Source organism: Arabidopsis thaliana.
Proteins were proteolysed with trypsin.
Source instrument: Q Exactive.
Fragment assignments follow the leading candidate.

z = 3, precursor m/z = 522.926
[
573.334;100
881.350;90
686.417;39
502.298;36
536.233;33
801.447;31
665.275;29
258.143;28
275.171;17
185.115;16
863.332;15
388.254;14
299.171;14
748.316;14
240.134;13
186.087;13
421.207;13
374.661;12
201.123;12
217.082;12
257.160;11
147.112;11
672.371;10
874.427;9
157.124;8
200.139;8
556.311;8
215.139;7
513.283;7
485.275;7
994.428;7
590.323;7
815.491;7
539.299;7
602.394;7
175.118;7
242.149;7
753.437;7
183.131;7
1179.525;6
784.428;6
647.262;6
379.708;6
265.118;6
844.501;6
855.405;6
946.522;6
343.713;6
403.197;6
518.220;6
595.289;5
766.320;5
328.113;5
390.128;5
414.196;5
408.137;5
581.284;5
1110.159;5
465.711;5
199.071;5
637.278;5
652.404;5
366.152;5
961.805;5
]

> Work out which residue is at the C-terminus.
Lysine (K)

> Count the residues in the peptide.
Its length is 13 residues.

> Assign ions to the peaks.
147.112: y1 +K
275.171: y2 +Q
388.254: y3 +I
502.298: y4 +N
573.334: y5 +A
686.417: y6 +L
343.713: y6 2+
801.447: y7 +D
258.143: b2 +KE
421.207: b3 +Y
536.233: b4 +D
665.275: b5 +E
766.320: b6 +T
881.350: b7 +D
994.428: b8 +L
257.160: y2-H2O
485.275: y4-NH3
556.311: y5-NH3
240.134: b2-H2O
403.197: b3-H2O
518.220: b4-H2O
647.262: b5-H2O
748.316: b6-H2O
374.661: b6-H2O 2+
863.332: b7-H2O
637.278: a5
186.087: AN internal
199.071: TD-H2O internal
217.082: TD internal
242.149: IQ internal
299.171: LAN internal
390.128: EYD-H2O internal
408.137: EYD internal
414.196: DLAN internal

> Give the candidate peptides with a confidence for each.
KEYDETDLANIQK
Confidence: 0.99

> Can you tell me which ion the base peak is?
The peak at m/z 573.334 comes from y5, that is, the last 5 residues (ANIQK), charge 1+.